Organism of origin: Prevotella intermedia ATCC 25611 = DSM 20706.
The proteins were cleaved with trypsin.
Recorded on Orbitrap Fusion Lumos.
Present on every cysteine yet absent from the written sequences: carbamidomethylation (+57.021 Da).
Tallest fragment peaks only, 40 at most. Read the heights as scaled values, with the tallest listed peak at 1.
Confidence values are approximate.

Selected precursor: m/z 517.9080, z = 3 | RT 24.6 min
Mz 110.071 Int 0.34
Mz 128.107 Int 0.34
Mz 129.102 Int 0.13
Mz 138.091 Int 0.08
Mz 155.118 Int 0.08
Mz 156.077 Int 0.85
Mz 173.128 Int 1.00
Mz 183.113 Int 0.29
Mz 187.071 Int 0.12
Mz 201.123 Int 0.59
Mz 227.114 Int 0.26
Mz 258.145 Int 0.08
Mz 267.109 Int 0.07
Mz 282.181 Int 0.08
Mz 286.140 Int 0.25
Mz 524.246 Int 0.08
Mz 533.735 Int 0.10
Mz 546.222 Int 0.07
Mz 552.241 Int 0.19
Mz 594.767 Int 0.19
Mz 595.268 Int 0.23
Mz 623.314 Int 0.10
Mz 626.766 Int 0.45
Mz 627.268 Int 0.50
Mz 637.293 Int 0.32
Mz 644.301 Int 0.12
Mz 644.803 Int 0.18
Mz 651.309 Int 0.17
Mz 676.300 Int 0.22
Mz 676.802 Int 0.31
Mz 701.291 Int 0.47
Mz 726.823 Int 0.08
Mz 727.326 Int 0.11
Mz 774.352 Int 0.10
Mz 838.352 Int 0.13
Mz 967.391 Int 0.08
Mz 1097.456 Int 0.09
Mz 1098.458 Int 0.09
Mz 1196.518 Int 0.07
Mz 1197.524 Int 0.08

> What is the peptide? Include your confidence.
VTVGEVEHPM(+15.99)TEAH (confidence 95%)

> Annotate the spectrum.
  156.077 y1
  227.114 y2
  701.291 y6
  838.352 y7
  967.391 y8
  533.735 y9^2+
  626.766 y11^2+
  676.300 y12^2+
  726.823 y13^2+
  201.123 b2
  637.293 y6-CH4SO
  774.352 y7-CH4SO
  594.767 y11-CH4SO^2+
  644.301 y12-CH4SO^2+
  183.113 b2-H2O
  282.181 b3-H2O
  173.128 a2
  187.071 int. GE
  258.145 int. TVG
  267.109 int. EH
  286.140 int. VGE
  546.222 int. PM(+15.99)TEA
  110.071 immonium H
  595.268 y11-CH4SO^2+ isotope
  627.268 y11^2+ isotope
  644.803 y12-CH4SO^2+ isotope
  676.802 y12^2+ isotope
  727.326 y13^2+ isotope